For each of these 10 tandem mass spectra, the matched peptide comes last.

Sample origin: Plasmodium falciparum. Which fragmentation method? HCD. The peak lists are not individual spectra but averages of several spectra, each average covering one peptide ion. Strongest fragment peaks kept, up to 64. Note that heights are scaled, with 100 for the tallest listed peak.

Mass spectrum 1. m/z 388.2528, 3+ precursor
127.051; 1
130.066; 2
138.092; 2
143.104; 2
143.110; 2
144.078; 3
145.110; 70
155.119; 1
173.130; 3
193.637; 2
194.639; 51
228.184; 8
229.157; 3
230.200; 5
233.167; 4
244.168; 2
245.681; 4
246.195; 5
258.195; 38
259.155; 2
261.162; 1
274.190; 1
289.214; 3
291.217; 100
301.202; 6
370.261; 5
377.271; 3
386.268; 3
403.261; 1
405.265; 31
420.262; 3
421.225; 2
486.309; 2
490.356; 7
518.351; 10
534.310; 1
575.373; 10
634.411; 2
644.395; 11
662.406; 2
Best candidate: [+144.1021]-IFIGSIPK[+144.1021]
Estimated probability: 99%
Theoretical neutral mass: 1161.7365 Da; Matched intensity: 85%; Order not fixed by the main ion series: none
Fragment ions: 145.11 (tag ion); 194.64 (y_2++); 230.20 (a_1); 233.17 (int. FI-CO); 258.20 (b_1); 261.16 (int. FI); 274.19 (y_1-NH3); 291.22 (y_1); 370.26 (y_2-H2O); 377.27 (a_2); 405.27 (b_2); 490.36 (a_3); 518.35 (b_3); 575.37 (b_4); 634.41 (a_5); 644.40 (b_5-H2O); 662.41 (b_5)

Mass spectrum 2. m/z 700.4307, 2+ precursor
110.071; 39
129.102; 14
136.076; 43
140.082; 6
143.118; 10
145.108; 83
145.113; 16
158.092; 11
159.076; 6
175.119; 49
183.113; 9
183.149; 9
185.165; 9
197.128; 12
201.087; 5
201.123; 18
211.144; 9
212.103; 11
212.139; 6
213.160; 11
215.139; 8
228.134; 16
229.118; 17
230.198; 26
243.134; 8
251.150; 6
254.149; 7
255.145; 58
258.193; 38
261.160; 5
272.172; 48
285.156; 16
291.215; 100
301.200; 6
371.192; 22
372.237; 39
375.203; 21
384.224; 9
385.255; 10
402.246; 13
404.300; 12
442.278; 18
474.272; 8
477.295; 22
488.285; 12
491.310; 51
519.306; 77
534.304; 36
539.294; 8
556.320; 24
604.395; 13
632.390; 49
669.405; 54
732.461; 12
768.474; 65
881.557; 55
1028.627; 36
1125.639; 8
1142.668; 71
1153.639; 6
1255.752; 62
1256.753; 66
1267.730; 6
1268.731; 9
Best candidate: [+144.1021]-LNFLVLNGIPR
Estimated probability: 99%
Theoretical neutral mass: 1398.8469 Da; Matched intensity: 62%; Order not fixed by the main ion series: none
Fragment ions: 145.11 (tag ion); 158.09 (y_1-NH3); 175.12 (y_1); 183.15 (int. IP-CO); 185.17 (int. LV-CO); 211.14 (int. IP); 213.16 (int. LV); 228.13 (int. LN); 230.20 (a_1); 255.15 (y_2-NH3); 258.19 (b_1); 261.16 (int. FL); 272.17 (y_2); 285.16 (int. LNG); 372.24 (b_2); 375.20 (int. NFL); 384.22 (int. VLNG); 385.26 (y_3); 442.28 (y_4); 474.27 (int. NFLV); 491.31 (a_3); 519.31 (b_3); 539.29 (y_5-NH3); 556.32 (y_5); 604.40 (a_4); 632.39 (b_4); 669.41 (y_6); 768.47 (y_7); 881.56 (y_8); 1028.63 (y_9); 1125.64 (y_10-NH3); 1142.67 (y_10)

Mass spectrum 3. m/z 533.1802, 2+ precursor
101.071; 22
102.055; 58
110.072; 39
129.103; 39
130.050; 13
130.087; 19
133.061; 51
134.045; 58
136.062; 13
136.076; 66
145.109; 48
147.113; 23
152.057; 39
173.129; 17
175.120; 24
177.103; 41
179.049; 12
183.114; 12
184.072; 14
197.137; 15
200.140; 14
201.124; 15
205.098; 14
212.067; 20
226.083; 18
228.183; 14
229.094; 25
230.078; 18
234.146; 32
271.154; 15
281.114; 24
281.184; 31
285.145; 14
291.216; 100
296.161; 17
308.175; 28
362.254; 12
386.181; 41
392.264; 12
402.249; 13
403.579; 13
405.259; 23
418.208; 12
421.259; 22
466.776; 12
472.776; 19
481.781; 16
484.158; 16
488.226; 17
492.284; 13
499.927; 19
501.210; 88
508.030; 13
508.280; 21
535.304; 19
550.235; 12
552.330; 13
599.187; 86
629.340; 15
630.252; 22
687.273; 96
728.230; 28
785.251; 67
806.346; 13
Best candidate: [+144.1021]-GS[+79.9663]DDEGFD
Estimated probability: 99%
Theoretical neutral mass: 1064.3458 Da; Matched intensity: 37%; Order not fixed by the main ion series: G1-D3
Fragment ions: 102.06 (Imm-E); 134.05 (y_1); 145.11 (tag ion); 271.15 (b_2-H3PO4); 281.11 (y_2); 386.18 (b_3-H3PO4); 484.16 (b_3); 501.21 (b_4-H3PO4); 599.19 (b_4); 630.25 (b_5-H3PO4); 687.27 (b_6-H3PO4); 728.23 (b_5); 785.25 (b_6)

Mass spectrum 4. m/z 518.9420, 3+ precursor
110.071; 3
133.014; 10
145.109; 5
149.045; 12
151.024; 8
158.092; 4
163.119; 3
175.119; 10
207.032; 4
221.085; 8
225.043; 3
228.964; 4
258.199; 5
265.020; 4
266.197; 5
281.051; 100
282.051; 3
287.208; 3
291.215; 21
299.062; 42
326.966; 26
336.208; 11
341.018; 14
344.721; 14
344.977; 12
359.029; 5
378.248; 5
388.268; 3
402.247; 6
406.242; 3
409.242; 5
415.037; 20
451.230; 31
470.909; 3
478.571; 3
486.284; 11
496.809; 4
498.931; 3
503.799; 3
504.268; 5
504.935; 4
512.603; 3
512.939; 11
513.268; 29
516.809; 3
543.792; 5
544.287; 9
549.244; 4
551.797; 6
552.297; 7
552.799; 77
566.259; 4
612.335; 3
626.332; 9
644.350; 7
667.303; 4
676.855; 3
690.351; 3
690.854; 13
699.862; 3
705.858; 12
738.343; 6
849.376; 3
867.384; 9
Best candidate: [+144.1021]-K[+144.1021]RDEATDFER
Estimated probability: 99%
Theoretical neutral mass: 1553.8042 Da; Matched intensity: 40%; Order not fixed by the main ion series: K1-R2
Fragment ions: 145.11 (tag ion); 158.09 (y_1-NH3); 175.12 (y_1); 287.21 (b_2++); 336.21 (b_3-NH3++); 344.72 (b_3++); 409.24 (b_4++); 451.23 (y_3); 486.28 (b_6-H2O++); 512.94 (prec-H2O+++); 513.27 (prec-NH3+++); 543.79 (b_7-H2O++); 544.29 (b_7-NH3++); 552.80 (b_7++); 566.26 (y_4); 626.33 (b_8++); 667.30 (y_5); 690.85 (b_9++); 738.34 (y_6); 849.38 (y_7-H2O); 867.38 (y_7)

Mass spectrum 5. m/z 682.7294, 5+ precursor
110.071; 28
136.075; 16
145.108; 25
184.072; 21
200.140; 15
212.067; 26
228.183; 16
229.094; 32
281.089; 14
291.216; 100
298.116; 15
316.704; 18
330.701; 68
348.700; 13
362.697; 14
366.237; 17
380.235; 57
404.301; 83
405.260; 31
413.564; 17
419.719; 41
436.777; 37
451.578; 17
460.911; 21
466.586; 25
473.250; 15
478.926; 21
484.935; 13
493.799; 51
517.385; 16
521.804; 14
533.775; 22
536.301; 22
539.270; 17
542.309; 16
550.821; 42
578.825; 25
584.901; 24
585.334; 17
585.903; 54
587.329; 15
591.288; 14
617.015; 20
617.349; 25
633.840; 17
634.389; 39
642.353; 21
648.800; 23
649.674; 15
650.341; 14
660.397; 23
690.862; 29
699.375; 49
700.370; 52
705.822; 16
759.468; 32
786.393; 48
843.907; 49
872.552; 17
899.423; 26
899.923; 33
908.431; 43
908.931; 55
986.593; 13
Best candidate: [+144.1021]-K[+144.1021]NEVLNNS[+79.9663]NNVEDGDNENSK[+144.1021]FMNK[+144.1021]
Estimated probability: 99%
Theoretical neutral mass: 3408.6104 Da; Matched intensity: 53%; Order not fixed by the main ion series: K1-E3, S8-V11, G14-D15, N16-E17, S19-F21
Fragment ions: 145.11 (tag ion); 229.09 (int. NN); 291.22 (y_1); 330.70 (b_3++); 380.24 (b_4++); 405.26 (y_2); 436.78 (b_5++); 493.80 (b_6++); 521.80 (y_6++); 536.30 (y_3); 542.31 (b_7-NH3++); 550.82 (b_7++); 578.83 (y_7++); 585.33 (b_8-H3PO4++); 642.35 (b_9-H3PO4++); 660.40 (b_3); 699.38 (b_10-H3PO4++); 700.37 (y_9++); 759.47 (b_4); 786.39 (y_11++); 843.91 (y_12++); 872.55 (b_5); 899.92 (y_13-NH3++); 908.43 (y_13++); 908.93 (y_13++ M+1); 986.59 (b_6)

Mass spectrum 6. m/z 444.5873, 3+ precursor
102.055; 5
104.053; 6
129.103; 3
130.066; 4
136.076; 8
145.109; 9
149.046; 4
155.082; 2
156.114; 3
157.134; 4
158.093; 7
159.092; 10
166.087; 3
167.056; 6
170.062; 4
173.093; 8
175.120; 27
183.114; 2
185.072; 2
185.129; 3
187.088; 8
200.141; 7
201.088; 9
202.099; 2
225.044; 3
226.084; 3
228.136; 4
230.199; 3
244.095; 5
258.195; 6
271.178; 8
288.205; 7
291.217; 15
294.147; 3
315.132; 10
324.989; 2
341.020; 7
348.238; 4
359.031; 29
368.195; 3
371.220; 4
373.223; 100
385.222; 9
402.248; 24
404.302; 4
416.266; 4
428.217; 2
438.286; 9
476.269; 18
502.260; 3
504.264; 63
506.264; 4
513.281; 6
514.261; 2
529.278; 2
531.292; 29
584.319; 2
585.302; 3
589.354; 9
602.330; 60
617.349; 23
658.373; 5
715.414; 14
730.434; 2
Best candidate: [+144.1021]-IDMLLAENLR
Estimated probability: 99%
Theoretical neutral mass: 1330.7401 Da; Matched intensity: 76%; Order not fixed by the main ion series: none
Fragment ions: 102.06 (Imm-E); 104.05 (Imm-M); 145.11 (tag ion); 157.13 (int. LA-CO); 158.09 (y_1-NH3); 173.09 (int. AE-CO); 175.12 (y_1); 185.13 (int. LA); 200.14 (int. NL-CO); 201.09 (int. AE); 226.08 (int. EN-H2O); 228.14 (int. NL); 230.20 (a_1); 244.10 (int. EN); 258.20 (b_1); 271.18 (y_2-NH3); 288.21 (y_2); 315.13 (int. AEN); 373.22 (b_2); 385.22 (y_3-NH3); 402.25 (y_3); 428.22 (int. LAEN); 476.27 (a_3); 504.26 (b_3); 513.28 (y_4-H2O); 514.26 (y_4-NH3); 529.28 (y_9-NH3++); 531.29 (y_4); 584.32 (y_5-H2O); 585.30 (y_5-NH3); 589.35 (a_4); 602.33 (y_5); 617.35 (b_4); 715.41 (y_6); 730.43 (b_5)

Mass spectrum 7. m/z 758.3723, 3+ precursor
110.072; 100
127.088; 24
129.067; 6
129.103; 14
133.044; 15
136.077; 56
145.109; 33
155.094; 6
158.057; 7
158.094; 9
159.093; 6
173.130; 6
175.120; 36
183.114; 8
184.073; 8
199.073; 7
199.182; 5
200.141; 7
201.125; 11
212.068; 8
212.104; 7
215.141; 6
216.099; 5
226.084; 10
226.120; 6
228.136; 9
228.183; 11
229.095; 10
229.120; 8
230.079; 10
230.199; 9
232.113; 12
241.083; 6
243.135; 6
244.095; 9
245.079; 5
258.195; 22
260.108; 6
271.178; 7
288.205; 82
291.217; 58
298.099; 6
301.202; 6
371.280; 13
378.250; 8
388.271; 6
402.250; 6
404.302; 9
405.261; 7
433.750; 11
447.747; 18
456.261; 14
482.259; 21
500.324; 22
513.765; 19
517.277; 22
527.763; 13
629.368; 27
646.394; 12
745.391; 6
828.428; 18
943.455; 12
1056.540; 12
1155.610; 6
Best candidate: [+144.1021]-LIEEQHC[+57.0215]VLDM[+15.9949]LDNDLR
Estimated probability: 99%
Theoretical neutral mass: 2272.0950 Da; Matched intensity: 50%; Order not fixed by the main ion series: Q5-H6, V8-M11, L12-D13, N14-D15
Fragment ions: 110.07 (Imm-H); 133.04 (Imm-C(cam)); 145.11 (tag ion); 158.09 (y_1-NH3); 175.12 (y_1); 230.20 (a_1); 258.20 (b_1); 271.18 (y_2-NH3); 288.21 (y_2); 371.28 (b_2); 447.75 (b_6++); 500.32 (b_3); 517.28 (y_4); 527.76 (b_7++); 629.37 (b_4); 745.39 (y_6); 828.43 (y_7-CH4SO); 943.46 (y_8-CH4SO); 1056.54 (y_9-CH4SO); 1155.61 (y_10-CH4SO)

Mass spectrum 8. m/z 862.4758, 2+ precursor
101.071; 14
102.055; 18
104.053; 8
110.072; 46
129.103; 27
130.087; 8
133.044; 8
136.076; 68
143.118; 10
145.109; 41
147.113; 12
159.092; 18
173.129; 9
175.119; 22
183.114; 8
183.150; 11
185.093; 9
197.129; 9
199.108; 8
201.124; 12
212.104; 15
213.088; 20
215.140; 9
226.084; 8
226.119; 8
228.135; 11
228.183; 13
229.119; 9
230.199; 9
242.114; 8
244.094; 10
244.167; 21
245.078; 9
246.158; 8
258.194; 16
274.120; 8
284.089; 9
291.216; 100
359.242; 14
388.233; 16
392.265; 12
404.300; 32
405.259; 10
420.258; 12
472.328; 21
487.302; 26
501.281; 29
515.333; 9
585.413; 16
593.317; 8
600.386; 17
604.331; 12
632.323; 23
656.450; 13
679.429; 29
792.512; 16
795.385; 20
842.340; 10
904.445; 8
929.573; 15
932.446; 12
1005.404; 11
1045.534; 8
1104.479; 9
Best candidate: [+144.1021]-LENMYHLFQLK[+144.1021]
Estimated probability: 99%
Theoretical neutral mass: 1722.9371 Da; Matched intensity: 53%; Order not fixed by the main ion series: E2-N3, F8-Q9
Fragment ions: 101.07 (Imm-Q); 102.06 (Imm-E); 104.05 (Imm-M); 110.07 (Imm-H); 136.08 (Imm-Y); 145.11 (tag ion); 226.08 (int. EN-H2O); 230.20 (a_1); 244.09 (int. EN); 258.19 (b_1); 291.22 (y_1); 359.24 (a_2); 404.30 (y_2); 501.28 (b_3); 515.33 (y_3-NH3); 604.33 (a_4); 632.32 (b_4); 679.43 (y_4); 792.51 (y_5); 795.39 (b_5); 904.45 (a_6); 929.57 (y_6); 932.45 (b_6); 1045.53 (b_7)

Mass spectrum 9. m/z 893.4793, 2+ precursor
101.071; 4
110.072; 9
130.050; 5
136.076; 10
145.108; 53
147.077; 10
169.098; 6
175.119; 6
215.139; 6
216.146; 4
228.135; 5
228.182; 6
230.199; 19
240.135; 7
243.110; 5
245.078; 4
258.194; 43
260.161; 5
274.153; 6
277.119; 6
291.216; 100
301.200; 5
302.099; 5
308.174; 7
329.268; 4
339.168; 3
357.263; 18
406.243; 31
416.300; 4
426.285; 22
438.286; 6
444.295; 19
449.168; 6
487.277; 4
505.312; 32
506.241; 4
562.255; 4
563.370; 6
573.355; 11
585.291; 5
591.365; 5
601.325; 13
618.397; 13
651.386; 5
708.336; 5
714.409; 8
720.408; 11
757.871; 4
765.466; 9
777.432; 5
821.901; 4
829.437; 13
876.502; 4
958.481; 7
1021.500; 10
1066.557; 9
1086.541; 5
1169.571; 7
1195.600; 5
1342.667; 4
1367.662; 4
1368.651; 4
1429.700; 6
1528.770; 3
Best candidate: [+144.1021]-LVSFEGDEFIVDK[+144.1021]
Estimated probability: 99%
Theoretical neutral mass: 1784.9440 Da; Matched intensity: 69%; Order not fixed by the main ion series: D7-E8
Fragment ions: 145.11 (tag ion); 230.20 (a_1); 245.08 (int. DE); 258.19 (b_1); 277.12 (int. FE); 291.22 (y_1); 302.10 (int. EGD); 329.27 (a_2); 357.26 (b_2); 406.24 (y_2); 416.30 (a_3); 426.29 (b_3-H2O); 444.30 (b_3); 449.17 (int. FEGD); 505.31 (y_3); 563.37 (a_4); 573.36 (b_4-H2O); 591.37 (b_4); 618.40 (y_4); 720.41 (b_5); 765.47 (y_5); 777.43 (b_6); 876.50 (y_6-H2O); 1021.50 (b_8); 1066.56 (y_8); 1195.60 (y_9); 1342.67 (y_10); 1429.70 (y_11); 1528.77 (y_12)

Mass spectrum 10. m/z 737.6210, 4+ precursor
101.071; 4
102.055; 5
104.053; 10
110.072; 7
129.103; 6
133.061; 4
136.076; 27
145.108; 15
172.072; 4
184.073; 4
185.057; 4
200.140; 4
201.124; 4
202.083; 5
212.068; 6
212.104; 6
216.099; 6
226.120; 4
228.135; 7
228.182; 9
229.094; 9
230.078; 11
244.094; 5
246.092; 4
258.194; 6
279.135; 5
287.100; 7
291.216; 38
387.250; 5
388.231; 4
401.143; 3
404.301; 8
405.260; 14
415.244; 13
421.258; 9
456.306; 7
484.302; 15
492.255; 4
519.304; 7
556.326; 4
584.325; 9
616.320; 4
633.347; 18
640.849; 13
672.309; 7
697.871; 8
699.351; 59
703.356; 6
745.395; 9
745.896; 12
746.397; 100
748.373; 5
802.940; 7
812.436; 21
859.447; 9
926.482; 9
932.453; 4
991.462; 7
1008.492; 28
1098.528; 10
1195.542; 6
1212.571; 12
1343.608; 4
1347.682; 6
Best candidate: [+144.1021]-LYYDINGDNMIPNK[+144.1021]PYDNNNK[+144.1021]
Estimated probability: 99%
Theoretical neutral mass: 2946.4547 Da; Matched intensity: 79%; Order not fixed by the main ion series: G7-D8, P15-Y16
Fragment ions: 104.05 (Imm-M); 136.08 (Imm-Y); 145.11 (tag ion); 172.07 (int. NG); 200.14 (int. IN-CO); 202.08 (int. DN-CO); 212.10 (int. PN); 228.14 (int. IN); 229.09 (int. NN); 230.08 (int. DN); 246.09 (int. NM); 258.19 (b_1); 287.10 (int. NGD); 291.22 (y_1); 387.25 (y_2-H2O); 388.23 (y_2-NH3); 401.14 (int. NGDN); 405.26 (y_2); 421.26 (b_2); 484.30 (int. PNK[+144.1021]); 519.30 (y_3); 556.33 (a_3); 584.33 (b_3); 616.32 (y_4-NH3); 633.35 (y_4); 640.85 (y_8++); 697.87 (y_9++); 699.35 (b_4); 746.40 (y_10++); 748.37 (y_5); 802.94 (y_11++); 812.44 (b_5); 859.45 (y_12-H2O++); 926.48 (b_6); 991.46 (y_7-NH3); 1008.49 (y_7); 1098.53 (b_8); 1195.54 (b_9-NH3); 1212.57 (b_9); 1343.61 (b_10)